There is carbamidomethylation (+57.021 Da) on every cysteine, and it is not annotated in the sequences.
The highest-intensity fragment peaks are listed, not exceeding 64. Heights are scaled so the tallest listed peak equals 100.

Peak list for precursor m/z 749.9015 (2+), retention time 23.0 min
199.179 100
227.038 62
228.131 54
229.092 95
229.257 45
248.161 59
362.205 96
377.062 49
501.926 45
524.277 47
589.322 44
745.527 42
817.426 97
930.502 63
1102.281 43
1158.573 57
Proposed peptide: LLNNNINNNINTK
Reliability: confident
Modified residues: none
Mass error: -1.0 ppm
Share of listed intensity explained: 61%
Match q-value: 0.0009
Measured neutral mass: 1497.788 Da
Order taken from the database: L1-N3, N9-I10, T12-K13
Annotation: 248.161 = y2 +TK | 362.205 = y3 +N | 589.322 = y5 +NI | 817.426 = y7 +NN | 930.502 = y8 +I | 1158.573 = y10 +NN | 199.179 = a2 | 229.092 = int. NN

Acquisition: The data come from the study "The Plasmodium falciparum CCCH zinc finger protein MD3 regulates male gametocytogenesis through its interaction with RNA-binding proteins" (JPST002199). Sample conditions: organism: Plasmodium falciparum. Peptides were generated by digestion with trypsin. MS/MS fragmentation: HCD.